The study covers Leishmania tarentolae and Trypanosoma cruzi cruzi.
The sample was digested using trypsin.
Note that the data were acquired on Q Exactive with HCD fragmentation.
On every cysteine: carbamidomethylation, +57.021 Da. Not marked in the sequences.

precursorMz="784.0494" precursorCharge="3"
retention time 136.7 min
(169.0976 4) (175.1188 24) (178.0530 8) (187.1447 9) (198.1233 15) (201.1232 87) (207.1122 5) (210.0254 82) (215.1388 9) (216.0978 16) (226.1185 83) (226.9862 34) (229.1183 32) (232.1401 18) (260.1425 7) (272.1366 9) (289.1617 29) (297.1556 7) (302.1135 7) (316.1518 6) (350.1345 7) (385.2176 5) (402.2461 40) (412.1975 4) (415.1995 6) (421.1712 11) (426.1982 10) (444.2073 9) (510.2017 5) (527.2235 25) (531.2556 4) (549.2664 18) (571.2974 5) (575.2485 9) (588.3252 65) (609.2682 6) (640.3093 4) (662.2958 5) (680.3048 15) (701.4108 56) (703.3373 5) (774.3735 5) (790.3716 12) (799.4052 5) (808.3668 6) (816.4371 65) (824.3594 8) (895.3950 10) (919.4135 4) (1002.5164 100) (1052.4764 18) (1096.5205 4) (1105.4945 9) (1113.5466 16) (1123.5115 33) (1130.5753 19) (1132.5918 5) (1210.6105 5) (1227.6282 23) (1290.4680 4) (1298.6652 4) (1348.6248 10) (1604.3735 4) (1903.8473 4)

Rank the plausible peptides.
DLSQMKSFDAPQWDLWLNR
P(correct): 99%

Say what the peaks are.
169.0976 = internal AP | 175.1188 = y1 | 198.1233 = internal PQ-CO | 201.1232 = a2 | 216.0978 = internal SQ | 226.1185 = internal PQ | 229.1183 = b2 | 260.1425 = internal MK | 272.1366 = y2-NH3 | 289.1617 = y2 | 297.1556 = internal APQ | 302.1135 = internal WD | 316.1518 = b3 | 350.1345 = internal SFD | 385.2176 = y3-NH3 | 402.2461 = y3 | 412.1975 = internal PQW | 415.1995 = internal WDL | 421.1712 = internal SFDA | 426.1982 = b4-H2O | 444.2073 = b4 | 527.2235 = internal PQWD | 571.2974 = y4-NH3 | 575.2485 = b5 | 588.3252 = y4 | 640.3093 = internal PQWDL | 701.4108 = y5 | 703.3373 = b6 | 790.3716 = b7 | 799.4052 = y6-NH3 | 816.4371 = y6 | 1002.5164 = y7 | 1052.4764 = b9 | 1105.4945 = b10-H2O | 1113.5466 = y8-NH3 | 1123.5115 = b10 | 1130.5753 = y8 | 1210.6105 = y9-NH3 | 1227.6282 = y9 | 1298.6652 = y10 | 1348.6248 = b12

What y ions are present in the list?
y1, y2, y3, y4, y5, y6, y7, y8, y9 and y10.